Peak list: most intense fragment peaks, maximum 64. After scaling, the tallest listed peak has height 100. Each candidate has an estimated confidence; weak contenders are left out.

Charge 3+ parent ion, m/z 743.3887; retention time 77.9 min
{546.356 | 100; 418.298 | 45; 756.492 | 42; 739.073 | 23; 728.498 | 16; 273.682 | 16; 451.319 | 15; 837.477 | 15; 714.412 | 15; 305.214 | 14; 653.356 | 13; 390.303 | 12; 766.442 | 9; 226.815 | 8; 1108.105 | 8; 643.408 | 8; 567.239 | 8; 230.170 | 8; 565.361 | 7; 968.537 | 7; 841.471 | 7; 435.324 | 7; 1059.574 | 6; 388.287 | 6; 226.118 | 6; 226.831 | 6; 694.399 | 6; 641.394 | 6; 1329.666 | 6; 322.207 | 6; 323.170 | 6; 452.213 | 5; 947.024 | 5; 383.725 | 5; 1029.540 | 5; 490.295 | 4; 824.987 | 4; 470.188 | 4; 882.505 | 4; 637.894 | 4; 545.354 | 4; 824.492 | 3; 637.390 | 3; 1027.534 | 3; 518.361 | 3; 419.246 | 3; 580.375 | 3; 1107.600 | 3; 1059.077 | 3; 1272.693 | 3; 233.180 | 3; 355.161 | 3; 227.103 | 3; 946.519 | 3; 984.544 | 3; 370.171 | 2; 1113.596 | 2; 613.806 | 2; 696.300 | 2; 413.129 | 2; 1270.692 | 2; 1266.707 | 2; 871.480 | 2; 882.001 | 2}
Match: [+304.2071]-NAYIAFEM[+15.9949]PETW[+3.9949]K[+304.2071]
Match confidence: low, 40%
Also possible: n/a
Observed mass: 2227.144 Da
Fragment annotation: cleaved tag (305.21) | y1 (451.32) | b2 (490.30) | y7-18^2+ (613.81) | y2 (641.39) | b3 (653.36) | b4 (766.44) | b5 (837.48) | y4 (871.48) | y5 (968.54) | b6 (984.54) | b7 (1113.60)

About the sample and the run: Digestion of the proteins employed trypsin. Instrument: Orbitrap Fusion Lumos.